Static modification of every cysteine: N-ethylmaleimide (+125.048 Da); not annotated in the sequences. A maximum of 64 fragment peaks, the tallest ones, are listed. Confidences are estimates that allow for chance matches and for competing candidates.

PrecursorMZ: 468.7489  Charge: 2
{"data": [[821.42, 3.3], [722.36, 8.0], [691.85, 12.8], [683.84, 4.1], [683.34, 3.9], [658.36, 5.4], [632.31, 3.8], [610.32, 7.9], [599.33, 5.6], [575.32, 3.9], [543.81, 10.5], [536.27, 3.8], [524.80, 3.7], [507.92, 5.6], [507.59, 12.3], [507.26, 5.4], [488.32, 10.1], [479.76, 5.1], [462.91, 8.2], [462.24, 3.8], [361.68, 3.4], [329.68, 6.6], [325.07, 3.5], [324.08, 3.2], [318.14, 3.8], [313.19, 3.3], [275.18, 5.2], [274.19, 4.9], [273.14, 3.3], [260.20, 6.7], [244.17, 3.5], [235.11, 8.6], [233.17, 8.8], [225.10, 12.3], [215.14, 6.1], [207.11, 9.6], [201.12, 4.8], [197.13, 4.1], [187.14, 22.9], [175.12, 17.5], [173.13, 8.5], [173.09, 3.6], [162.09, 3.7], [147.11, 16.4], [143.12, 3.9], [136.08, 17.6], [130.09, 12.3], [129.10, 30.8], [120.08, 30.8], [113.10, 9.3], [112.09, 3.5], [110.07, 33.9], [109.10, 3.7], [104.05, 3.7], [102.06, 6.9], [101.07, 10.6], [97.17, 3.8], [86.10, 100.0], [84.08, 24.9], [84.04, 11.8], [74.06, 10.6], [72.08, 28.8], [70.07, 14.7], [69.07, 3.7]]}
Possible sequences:
* TLM[Oxidation]IAM[Oxidation]PK, probability 99%
Modifications: oxidation on M3 and oxidation on M6; Elemental formula: C40H73N9O12S2; Precursor mass error: +1.3 ppm
Identified fragments: 70.07 -> imm P | 74.06 -> a1 | 84.08 -> imm K-17 | 86.10 -> imm L/I | 104.05 -> imm M | 129.10 -> y1-18 | 130.09 -> y1-17 | 147.11 -> y1 | 187.14 -> a2 | 197.13 -> b2-18 | 215.14 -> b2 | 244.17 -> y2 | 329.68 -> y6-64(2+) | 361.68 -> y6(2+) | 462.24 -> y4 | 575.32 -> y5 | 658.36 -> y6-64 | 722.36 -> y6

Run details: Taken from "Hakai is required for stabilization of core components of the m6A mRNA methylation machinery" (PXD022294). The sample was sourced from Drosophila melanogaster. The sample: strain: S2R+; material: cells; genotype: control knockdown (lacZ dsRNA). The digest was prepared with trypsin. Instrument used: Q Exactive Plus. Fragmentation used: HCD.